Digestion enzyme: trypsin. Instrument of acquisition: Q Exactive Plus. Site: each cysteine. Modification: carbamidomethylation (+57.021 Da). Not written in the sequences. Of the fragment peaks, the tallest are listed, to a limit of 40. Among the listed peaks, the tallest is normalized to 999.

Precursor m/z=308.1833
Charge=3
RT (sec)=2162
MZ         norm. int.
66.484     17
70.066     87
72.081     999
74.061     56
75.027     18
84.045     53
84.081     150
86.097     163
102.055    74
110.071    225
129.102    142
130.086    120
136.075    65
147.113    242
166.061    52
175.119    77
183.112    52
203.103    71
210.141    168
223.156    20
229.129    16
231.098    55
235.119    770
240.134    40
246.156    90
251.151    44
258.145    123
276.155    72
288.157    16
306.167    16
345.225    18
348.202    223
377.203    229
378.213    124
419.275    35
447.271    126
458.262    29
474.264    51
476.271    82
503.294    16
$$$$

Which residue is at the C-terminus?
Residue: lysine (K).

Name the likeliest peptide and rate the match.
1) PHLVVTEK [confident]

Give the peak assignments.
y1 at 147.11; y1++ at 74.06; y2 at 276.16; y3 at 377.20; y4 at 476.27; b2 at 235.12; b3 at 348.20; b4 at 447.27; y1-H2O at 129.10; y1-NH3 at 130.09; y2-H2O at 258.15; y4-H2O at 458.26; a4 at 419.28; int. TE-CO at 203.10; int. HL-CO at 223.16; int. TE at 231.10; int. HL at 251.15; P immonium at 70.07; V immonium at 72.08; E-H2O immonium at 84.05; K-NH3 immonium at 84.08; L/I immonium at 86.10; E immonium at 102.06; H immonium at 110.07

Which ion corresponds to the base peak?
The ion V immonium accounts for m/z 72.081: the immonium ion of valine.

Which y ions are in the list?
y1, y2, y3 and y4.